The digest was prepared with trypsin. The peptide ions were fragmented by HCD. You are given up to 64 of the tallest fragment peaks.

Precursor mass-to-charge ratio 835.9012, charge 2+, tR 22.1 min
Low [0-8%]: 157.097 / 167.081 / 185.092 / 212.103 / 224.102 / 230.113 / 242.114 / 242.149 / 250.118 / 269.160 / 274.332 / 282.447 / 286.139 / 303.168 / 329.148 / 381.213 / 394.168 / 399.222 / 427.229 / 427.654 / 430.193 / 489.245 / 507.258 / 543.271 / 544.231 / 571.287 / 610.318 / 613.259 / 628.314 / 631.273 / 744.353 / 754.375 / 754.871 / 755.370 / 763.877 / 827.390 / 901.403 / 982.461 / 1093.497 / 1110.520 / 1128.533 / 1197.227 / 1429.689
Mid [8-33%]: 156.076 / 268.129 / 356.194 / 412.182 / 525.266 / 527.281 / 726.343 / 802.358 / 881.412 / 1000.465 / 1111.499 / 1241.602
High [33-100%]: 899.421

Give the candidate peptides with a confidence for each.
GSPSTLQTPGSSSGASLH
Confidence in the match: 0.99

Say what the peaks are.
y1: 156.076
internal SP-CO: 157.097
internal SP-H2O: 167.081
internal SP: 185.092
internal QT-H2O: 212.103
b3-H2O: 224.102
internal QT: 230.113
b3: 242.114
internal LQ: 242.149
internal PST-H2O: 268.129
y2: 269.160
internal PST: 286.139
b4: 329.148
y3: 356.194
internal PSTL: 399.222
b5-H2O: 412.182
y4: 427.229
b5: 430.193
b6-H2O: 525.266
internal PSTLQ: 527.281
b6: 543.271
y6: 571.287
b8-H2O: 754.375
y16-H2O^2: 754.871
b8-NH3: 755.370
y16^2: 763.877
y9: 802.358
precursor-NH3^2: 827.390
y10-H2O: 881.412
y10: 899.421
y11-H2O: 982.461
y11: 1000.465
y12-H2O: 1110.520
y12-NH3: 1111.499
y12: 1128.533
y13: 1241.602
y15: 1429.689